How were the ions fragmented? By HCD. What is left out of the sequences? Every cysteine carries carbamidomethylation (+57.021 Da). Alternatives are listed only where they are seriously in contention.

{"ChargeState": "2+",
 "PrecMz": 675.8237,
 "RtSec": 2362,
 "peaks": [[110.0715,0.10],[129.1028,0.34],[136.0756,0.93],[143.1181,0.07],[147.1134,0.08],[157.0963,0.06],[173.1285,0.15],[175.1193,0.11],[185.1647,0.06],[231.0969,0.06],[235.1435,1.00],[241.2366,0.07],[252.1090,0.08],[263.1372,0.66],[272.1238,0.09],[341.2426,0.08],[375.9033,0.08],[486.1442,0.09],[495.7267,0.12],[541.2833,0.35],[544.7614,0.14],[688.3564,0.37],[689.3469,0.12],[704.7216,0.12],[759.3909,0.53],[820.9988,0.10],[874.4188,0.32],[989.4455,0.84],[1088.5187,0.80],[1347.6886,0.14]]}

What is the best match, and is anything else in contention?
1. VYVN[+0.9840]DAFGTAHR	firm, 99%

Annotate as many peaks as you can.
immonium H = 110.0715; immonium Y = 136.0756; y1 = 175.1193; a2 = 235.1435; b2 = 263.1372; y5 = 541.2833; y10^2 = 544.7614; y6 = 688.3564; y7 = 759.3909; y8 = 874.4188; y9 = 989.4455; y10 = 1088.5187

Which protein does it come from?
Phosphoglycerate kinase 1 (PGK1, P00558), residues 160 to 171; the same sequence is also encoded elsewhere (other genes: 1).

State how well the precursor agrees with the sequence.
Theoretical m/z = 675.8255, thus error = -2.6 ppm.

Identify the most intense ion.
The ion observed at m/z 235.1435 is a2. It represents the first 2 residues (VY), charge 1+, minus CO.

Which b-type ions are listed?
b2.